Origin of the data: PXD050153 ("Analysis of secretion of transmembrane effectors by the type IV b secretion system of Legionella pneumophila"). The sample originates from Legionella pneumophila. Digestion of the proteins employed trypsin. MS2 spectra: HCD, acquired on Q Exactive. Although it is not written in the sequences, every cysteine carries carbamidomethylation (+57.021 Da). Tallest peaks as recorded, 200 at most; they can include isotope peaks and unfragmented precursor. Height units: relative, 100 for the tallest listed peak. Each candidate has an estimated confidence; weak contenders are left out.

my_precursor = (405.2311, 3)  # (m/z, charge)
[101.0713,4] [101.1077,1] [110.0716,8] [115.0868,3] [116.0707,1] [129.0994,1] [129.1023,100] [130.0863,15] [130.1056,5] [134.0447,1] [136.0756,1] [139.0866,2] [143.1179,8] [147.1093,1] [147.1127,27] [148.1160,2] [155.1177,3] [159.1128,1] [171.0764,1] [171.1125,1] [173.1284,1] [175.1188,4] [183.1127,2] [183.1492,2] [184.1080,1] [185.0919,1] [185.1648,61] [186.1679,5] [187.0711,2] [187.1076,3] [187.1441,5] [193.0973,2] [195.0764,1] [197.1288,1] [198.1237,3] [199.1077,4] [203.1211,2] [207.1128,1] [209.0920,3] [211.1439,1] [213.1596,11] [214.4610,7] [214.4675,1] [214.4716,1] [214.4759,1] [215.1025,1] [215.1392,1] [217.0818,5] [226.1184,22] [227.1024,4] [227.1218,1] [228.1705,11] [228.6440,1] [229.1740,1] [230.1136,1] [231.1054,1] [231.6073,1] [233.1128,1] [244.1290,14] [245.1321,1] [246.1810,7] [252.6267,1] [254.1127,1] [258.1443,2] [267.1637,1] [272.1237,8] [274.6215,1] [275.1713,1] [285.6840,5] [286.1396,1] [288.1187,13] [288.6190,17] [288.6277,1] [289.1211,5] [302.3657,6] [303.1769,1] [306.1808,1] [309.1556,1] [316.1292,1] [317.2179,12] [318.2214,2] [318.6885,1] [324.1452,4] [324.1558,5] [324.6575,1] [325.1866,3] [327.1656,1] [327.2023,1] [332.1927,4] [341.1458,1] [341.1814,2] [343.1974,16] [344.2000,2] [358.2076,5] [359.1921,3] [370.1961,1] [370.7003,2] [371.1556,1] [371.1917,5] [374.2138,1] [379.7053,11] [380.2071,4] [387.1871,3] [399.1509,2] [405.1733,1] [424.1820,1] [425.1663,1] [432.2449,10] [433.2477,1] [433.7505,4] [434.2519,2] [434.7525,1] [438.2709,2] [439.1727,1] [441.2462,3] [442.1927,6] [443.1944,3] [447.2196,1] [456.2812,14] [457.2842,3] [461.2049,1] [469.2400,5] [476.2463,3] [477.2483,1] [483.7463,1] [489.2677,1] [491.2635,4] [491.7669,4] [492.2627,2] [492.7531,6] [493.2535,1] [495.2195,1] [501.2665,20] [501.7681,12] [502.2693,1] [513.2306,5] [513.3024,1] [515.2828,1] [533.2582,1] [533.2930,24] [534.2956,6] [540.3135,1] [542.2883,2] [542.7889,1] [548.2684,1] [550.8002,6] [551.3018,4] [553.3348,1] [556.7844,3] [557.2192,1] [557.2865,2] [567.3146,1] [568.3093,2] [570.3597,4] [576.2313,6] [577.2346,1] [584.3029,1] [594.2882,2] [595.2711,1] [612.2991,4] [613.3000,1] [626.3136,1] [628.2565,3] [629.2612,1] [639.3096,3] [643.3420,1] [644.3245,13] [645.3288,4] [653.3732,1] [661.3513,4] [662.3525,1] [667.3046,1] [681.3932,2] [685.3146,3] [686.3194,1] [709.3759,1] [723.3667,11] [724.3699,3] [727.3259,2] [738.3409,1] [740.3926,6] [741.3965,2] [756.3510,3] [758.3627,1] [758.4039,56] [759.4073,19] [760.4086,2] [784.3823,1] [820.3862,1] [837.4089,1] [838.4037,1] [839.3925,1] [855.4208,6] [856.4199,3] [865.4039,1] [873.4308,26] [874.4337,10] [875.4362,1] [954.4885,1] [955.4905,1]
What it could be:
* LVKDPQTDAVK (0.99)
Molecular formula: C53H92N14O18
Calculated mass: 1212.6714 Da
Mass error: +0.1 ppm
Matched intensity: 75%
Measured neutral mass: 1212.671 Da
Ions assigned: 147.1127 -> y1, 246.1810 -> y2, 317.2179 -> y3, 159.1128 -> y3++, 432.2449 -> y4, 533.2930 -> y5, 661.3513 -> y6, 758.4039 -> y7, 379.7053 -> y7++, 873.4308 -> y8, 501.2665 -> y9++, 550.8002 -> y10++, 213.1596 -> b2, 456.2812 -> b4, 228.6440 -> b4++, 553.3348 -> b5, 681.3932 -> b6, 129.1023 -> y1-H2O, 130.0863 -> y1-NH3, 228.1705 -> y2-H2O, 515.2828 -> y5-H2O, 258.1443 -> y5-H2O++, 643.3420 -> y6-H2O, 644.3245 -> y6-NH3, 740.3926 -> y7-H2O, 370.7003 -> y7-H2O++, 371.1917 -> y7-NH3++, 855.4208 -> y8-H2O, 492.7531 -> y9-NH3++, 542.2883 -> y10-NH3++, 438.2709 -> b4-H2O, 332.1927 -> b6-H2O++, 476.2463 -> b9-NH3++, 185.1648 -> a2, 143.1179 -> internal-AV-CO, 171.1125 -> internal-AV, 187.0711 -> internal-DA, 198.1237 -> internal-PQ-CO, 217.0818 -> internal-TD, 226.1184 -> internal-PQ, 230.1136 -> internal-QT, 244.1290 -> internal-KD, 286.1396 -> internal-DAV, 288.1187 -> internal-TDA, 309.1556 -> internal-PQT-H2O, 327.1656 -> internal-PQT, 341.1458 -> internal-DPQ, 341.1814 -> internal-KDP, 343.1974 -> internal-VKD, 387.1871 -> internal-TDAV, 442.1927 -> internal-DPQT, 469.2400 -> internal-KDPQ, 513.2306 -> internal-PQTDA, 612.2991 -> internal-PQTDAV, 101.0713 -> Q immonium, 101.1077 -> K immonium, 130.1056 -> y1-H2O iso1, 148.1160 -> y1 iso1, 186.1679 -> a2 iso1, 227.1218 -> internal-PQ iso1, 229.1740 -> y2-H2O iso1, 245.1321 -> internal-KD iso1, 289.1211 -> internal-TDA iso1, 318.2214 -> y3 iso1, 344.2000 -> internal-VKD iso1, 380.2071 -> y7++ iso1, 433.2477 -> y4 iso1, 443.1944 -> internal-DPQT iso1, 457.2842 -> b4 iso1, 493.2535 -> y9-NH3++ iso1, 501.7681 -> y9++ iso1, 502.2693 -> y9++ iso2, 534.2956 -> y5 iso1, 542.7889 -> y10-NH3++ iso1, 551.3018 -> y10++ iso1, 613.3000 -> internal-PQTDAV iso1, 645.3288 -> y6-NH3 iso1, 662.3525 -> y6 iso1, 741.3965 -> y7-H2O iso1, 759.4073 -> y7 iso1, 760.4086 -> y7 iso2, 856.4199 -> y8-H2O iso1, 874.4337 -> y8 iso1, 875.4362 -> y8 iso2